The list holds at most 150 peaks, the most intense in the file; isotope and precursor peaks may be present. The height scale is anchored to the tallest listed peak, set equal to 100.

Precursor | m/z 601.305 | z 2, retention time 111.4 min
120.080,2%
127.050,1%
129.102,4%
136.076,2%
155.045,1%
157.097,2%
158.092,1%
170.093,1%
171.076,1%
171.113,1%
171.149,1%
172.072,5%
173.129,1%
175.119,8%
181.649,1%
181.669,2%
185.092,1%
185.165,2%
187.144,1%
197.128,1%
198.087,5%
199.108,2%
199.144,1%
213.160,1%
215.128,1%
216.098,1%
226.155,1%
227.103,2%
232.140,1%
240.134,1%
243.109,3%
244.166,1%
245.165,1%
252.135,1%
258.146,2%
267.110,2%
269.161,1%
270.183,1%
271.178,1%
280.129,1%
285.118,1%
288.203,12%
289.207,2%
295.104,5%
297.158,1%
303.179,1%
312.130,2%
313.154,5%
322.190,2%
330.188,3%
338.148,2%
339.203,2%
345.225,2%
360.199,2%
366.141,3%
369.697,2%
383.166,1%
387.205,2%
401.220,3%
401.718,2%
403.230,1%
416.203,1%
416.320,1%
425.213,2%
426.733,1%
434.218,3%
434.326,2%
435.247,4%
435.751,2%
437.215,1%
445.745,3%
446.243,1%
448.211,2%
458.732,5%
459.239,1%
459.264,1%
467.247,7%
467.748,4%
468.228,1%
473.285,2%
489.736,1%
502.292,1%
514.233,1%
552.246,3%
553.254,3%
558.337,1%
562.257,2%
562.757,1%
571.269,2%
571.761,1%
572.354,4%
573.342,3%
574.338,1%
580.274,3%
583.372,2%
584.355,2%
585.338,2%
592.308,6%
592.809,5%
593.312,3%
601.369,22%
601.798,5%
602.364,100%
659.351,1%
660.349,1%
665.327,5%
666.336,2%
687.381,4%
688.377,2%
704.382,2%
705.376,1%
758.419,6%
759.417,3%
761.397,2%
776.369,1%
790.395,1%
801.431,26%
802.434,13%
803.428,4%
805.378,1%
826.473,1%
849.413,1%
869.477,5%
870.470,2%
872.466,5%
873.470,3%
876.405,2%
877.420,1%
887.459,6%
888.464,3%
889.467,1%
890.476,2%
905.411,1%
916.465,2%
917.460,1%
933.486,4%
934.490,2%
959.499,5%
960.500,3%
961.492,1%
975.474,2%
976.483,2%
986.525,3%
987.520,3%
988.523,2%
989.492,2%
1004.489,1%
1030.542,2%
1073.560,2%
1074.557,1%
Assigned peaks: y1 = 175.119; y2 = 288.203; y3 = 403.230; y5 = 573.342; y6 = 704.382; y7 = 801.431; y7 2+ = 401.220; y8 = 872.466; y9 = 959.499; y10 = 1030.542; b2 = 172.072; b3 = 243.109; y1-NH3 = 158.092; y2-NH3 = 271.178; b2-NH3 = 155.045; b4-H2O = 312.130; b5-H2O = 383.166; int PMAVD = 514.233; y2 isotope = 289.207; y7 2+ isotope = 401.718; y7 isotope = 802.434; y8 isotope = 873.470; y9 isotope = 960.500
Ranking:
  GNASAPMAVDIR: 99%
Formula: C49H84N16O17S
Monoisotopic mass: 1200.5921 Da
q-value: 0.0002
Organism: Mycobacterium tuberculosis
Precursor neutral mass: 1200.595 Da
Residues whose order the peaks leave open: G1-N2, A8-V9

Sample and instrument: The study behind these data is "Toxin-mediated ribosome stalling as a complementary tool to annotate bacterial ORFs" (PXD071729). Taxonomy: Mycobacterium tuberculosis H37Rv. Protein cleavage by trypsin. Acquired on Orbitrap Eclipse.